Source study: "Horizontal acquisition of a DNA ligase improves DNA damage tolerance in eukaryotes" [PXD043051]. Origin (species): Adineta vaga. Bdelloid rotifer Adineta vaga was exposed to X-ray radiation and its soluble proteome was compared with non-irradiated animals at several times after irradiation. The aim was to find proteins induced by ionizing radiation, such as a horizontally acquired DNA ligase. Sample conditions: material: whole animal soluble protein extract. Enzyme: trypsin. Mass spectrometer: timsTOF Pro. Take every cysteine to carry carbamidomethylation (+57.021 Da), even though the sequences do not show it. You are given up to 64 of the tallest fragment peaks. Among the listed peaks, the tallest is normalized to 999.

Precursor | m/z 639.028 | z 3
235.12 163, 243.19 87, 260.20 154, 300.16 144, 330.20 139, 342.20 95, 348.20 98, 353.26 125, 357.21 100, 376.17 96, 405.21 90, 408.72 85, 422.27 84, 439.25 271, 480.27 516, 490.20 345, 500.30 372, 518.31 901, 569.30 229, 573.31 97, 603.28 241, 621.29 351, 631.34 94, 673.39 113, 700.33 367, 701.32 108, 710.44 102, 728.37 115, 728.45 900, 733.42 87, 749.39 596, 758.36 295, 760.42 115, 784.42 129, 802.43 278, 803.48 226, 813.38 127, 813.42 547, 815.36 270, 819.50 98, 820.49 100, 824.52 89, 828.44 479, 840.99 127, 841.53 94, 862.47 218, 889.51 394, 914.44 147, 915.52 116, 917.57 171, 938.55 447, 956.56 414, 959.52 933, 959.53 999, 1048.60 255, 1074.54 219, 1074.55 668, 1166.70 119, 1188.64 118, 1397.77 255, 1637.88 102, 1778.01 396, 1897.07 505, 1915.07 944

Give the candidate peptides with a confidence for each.
HPLGLPLLDPIKDMDIK - 0.99

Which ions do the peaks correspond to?
235.12 (b2) | 260.20 (y2) | 330.20 (b3-H2O) | 342.20 (internal LLD) | 348.20 (b3) | 357.21 (y3-H2O) | 439.25 (internal PLLD) | 480.27 (y8++) | 490.20 (internal KDMD) | 500.30 (b5-H2O) | 518.31 (b5) | 603.28 (y5-H2O) | 621.29 (y5) | 700.33 (internal PIKDMD) | 710.44 (b7-H2O) | 728.45 (b7) | 749.39 (y6) | 828.44 (b15++) | 840.99 (y15++) | 841.53 (b8) | 862.47 (y7) | 889.51 (y16++) | 938.55 (b9-H2O) | 956.56 (b9) | 959.52 (y8) | 1074.55 (y9) | 1166.70 (b11) | 1397.77 (y12) | 1637.88 (b15-H2O) | 1778.01 (y16) | 1915.07 (precursor)

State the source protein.
Exosome RNA helicase MTR4 (EDS130_LOCUS5989, A0A813UAH0, Adineta ricciae), residues 761 to 777; it is shared, with other genes numbering 7.

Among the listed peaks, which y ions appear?
y2, y5, y6, y7, y8, y9, y12, y15 and y16.

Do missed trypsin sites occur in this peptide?
Missed cleavage count: 1; located after K12.